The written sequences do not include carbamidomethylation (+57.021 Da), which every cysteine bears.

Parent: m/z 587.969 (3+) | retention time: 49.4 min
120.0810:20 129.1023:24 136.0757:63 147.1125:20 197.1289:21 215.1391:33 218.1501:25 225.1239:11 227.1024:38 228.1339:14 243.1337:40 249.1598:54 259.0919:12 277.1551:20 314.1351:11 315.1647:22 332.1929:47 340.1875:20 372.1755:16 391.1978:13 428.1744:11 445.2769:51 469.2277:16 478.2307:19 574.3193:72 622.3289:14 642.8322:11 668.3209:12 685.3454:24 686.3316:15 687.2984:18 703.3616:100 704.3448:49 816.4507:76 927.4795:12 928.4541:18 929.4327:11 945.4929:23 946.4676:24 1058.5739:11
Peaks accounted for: 147.11: y1; 218.15: y2; 332.19: y3; 445.28: y4; 574.32: y5; 703.36: y6; 816.45: y7; 945.49: y8; 1058.57: y9; 642.83: y11^2; 277.16: b2; 391.20: b3; 478.23: b4; 129.10: y1-18; 315.16: y3-17; 685.35: y6-18; 686.33: y6-17; 927.48: y8-18; 687.30: b6-17; 929.43: b8-17; 249.16: a2; 215.14: int EL-28; 225.12: int EL-18; 227.10: int PE; 228.13: int IN; 243.13: int EL; 259.09: int EE; 314.14: int SPE; 340.19: int PEL; 372.18: int ELE; 428.17: int NSPE; 469.23: int PELE; 136.08: immonium Y
Peptide: YINSPELELEELNAK
Estimated probability: 0.99
Chemical formula: C78H124N18O28 | Bond coverage: 12 of 14 | Protein match: [Pyruvate dehydrogenase (acetyl-transferring)] kinase isozyme 1, mitochondrial (PDK1, Q15118) | Organism: Homo sapiens | Order not shown by the fragments: Y1-I2, P5-E6

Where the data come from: The specimen is from Homo sapiens. Note that fragmentation was by HCD.